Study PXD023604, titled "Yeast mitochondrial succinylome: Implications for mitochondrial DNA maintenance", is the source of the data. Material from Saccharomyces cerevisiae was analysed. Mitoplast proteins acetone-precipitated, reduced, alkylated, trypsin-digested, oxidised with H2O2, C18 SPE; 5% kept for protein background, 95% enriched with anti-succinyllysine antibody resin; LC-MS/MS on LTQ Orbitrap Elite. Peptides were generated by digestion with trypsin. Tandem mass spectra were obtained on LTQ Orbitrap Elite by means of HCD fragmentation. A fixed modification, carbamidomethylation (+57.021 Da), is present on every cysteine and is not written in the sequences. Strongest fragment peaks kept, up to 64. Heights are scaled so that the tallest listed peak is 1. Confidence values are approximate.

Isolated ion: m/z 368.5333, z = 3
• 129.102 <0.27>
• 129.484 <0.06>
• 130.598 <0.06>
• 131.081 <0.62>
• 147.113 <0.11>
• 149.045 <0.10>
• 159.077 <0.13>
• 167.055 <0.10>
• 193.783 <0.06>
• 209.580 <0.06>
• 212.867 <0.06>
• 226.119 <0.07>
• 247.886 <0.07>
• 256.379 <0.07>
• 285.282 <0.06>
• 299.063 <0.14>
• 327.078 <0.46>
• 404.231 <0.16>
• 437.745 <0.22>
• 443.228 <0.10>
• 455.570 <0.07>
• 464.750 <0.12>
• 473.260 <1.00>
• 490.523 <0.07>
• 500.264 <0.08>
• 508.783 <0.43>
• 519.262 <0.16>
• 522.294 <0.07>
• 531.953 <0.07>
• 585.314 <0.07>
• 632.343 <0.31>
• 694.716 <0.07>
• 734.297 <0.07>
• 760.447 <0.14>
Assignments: 147.113 y1, 404.231 y3, 519.262 y4, 632.343 y5, 760.447 y6, 437.745 y7++, 473.260 y8++, 508.783 y9++, 159.077 b2, 129.102 y1-H2O, 464.750 y8-NH3++, 500.264 y9-NH3++, 131.081 a2
Proposed peptides:
  SAANKLDWAK	confident
Modified residues: none; Chemical formula: C49H78N14O15; Explained intensity: 66%; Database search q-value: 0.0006; Protein: ATP synthase subunit d, mitochondrial (ATP7, P30902); Location: 6-15; Residues the ladder does not order: W8-A9